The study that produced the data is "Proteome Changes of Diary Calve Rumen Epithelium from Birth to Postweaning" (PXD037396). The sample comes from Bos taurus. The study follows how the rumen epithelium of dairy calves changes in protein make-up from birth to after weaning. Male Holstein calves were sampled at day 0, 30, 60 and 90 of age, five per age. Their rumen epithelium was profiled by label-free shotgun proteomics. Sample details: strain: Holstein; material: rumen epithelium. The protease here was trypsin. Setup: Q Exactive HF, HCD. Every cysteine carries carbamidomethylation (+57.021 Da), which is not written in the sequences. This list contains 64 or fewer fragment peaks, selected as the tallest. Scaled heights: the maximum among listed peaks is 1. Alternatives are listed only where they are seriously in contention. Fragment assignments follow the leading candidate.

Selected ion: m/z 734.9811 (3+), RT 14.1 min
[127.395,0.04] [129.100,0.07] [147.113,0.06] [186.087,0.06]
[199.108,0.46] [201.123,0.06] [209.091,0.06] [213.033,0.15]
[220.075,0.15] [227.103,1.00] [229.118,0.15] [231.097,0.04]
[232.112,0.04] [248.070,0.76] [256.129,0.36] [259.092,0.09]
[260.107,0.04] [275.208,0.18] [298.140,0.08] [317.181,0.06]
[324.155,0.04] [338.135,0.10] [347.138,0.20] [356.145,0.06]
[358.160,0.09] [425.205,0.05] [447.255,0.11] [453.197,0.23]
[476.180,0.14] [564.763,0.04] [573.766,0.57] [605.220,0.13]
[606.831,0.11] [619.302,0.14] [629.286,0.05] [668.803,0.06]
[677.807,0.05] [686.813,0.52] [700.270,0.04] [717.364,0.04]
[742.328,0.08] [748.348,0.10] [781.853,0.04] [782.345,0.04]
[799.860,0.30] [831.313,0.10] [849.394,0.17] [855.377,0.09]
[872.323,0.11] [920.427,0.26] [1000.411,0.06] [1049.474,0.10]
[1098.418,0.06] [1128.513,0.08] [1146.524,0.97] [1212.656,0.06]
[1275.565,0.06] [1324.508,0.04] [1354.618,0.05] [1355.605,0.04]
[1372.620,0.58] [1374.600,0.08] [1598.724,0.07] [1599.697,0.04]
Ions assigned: 147.113 [y1]; 275.208 [y2]; 447.255 [y4]; 619.302 [y6]; 748.348 [y7]; 849.394 [y8]; 425.205 [y8^2+]; 920.427 [y9]; 1049.474 [y10]; 1146.524 [y11]; 573.766 [y11^2+]; 1275.565 [y12]; 1372.620 [y13]; 686.813 [y13^2+]; 1598.724 [y15]; 799.860 [y15^2+]; 248.070 [b2]; 347.138 [b3]; 476.180 [b4]; 605.220 [b5]; 831.313 [b7]; 1128.513 [y11-18]; 564.763 [y11-18^2+]; 629.286 [y12-18^2+]; 1354.618 [y13-18]; 1355.605 [y13-17]; 677.807 [y13-18^2+]; 742.328 [y14-18^2+]; 855.377 [y16-18^2+]; 220.075 [a2]; 199.108 [int(EP-28)]; 201.123 [int(VE-28)]; 209.091 [int(EP-18)]; 227.103 [int(EP)]; 229.118 [int(VE)]; 231.097 [int(TE)]; 232.112 [int(CV-28)]; 259.092 [int(EE)]; 260.107 [int(CV)]; 298.140 [int(PEA)]; 324.155 [int(PEP)]; 338.135 [int(EEP-18)]; 356.145 [int(EEP)]; 358.160 [int(VEE)]; 453.197 [int(EPEP)]
Suggested sequence: SCVEEPEPEPEATEGDGDKK
Certainty: confident, 99%
Formula: C89H139N23O40S
Precursor mass error: -2.5 ppm
Cleavages seen: 15 of 19
Species: Bos taurus
Observed mass: 2201.921 Da